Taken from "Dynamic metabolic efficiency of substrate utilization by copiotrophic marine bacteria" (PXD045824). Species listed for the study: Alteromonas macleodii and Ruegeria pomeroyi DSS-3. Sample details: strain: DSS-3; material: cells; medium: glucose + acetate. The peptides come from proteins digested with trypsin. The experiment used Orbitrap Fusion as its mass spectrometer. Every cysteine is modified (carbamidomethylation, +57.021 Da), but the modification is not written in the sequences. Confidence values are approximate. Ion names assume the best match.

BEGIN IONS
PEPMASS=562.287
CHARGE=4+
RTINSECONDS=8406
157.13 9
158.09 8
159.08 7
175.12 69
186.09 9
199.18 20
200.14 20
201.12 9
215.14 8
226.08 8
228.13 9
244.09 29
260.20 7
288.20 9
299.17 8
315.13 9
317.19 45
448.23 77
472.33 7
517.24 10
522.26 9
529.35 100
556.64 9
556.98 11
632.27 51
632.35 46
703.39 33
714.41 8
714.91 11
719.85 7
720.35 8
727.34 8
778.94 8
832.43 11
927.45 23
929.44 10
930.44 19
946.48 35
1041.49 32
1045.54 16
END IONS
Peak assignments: 175.12 y1 +R; 317.19 y3 +AA; 448.23 y4 +M; 632.35 y6 +AL; 703.39 y7 +A; 832.43 y8 +E; 946.48 y9 +N; 1045.54 y10 +V; 159.08 b2 +GT; 158.09 y1-NH3; 228.13 a3; 186.09 int. AN; 226.08 int. NE-H2O; 244.09 int. NE; 299.17 int. LAN; 315.13 int. NEA; 517.24 int. PGFSGA
Peptide: GTPGFSGADLANLVNEAALMAAR, probability 90%
Elemental formula: C96H156N28O32S
Bonds covered: 9 of 22
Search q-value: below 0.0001
From protein: ATP-dependent zinc metalloprotease FtsH (ftsH, Q5LNU8)
Position in protein: 356-378
Species: Ruegeria pomeroyi
Measured neutral mass: 2245.119 Da
Residues the ladder does not order: G1-T2, P3-L13, A18-L19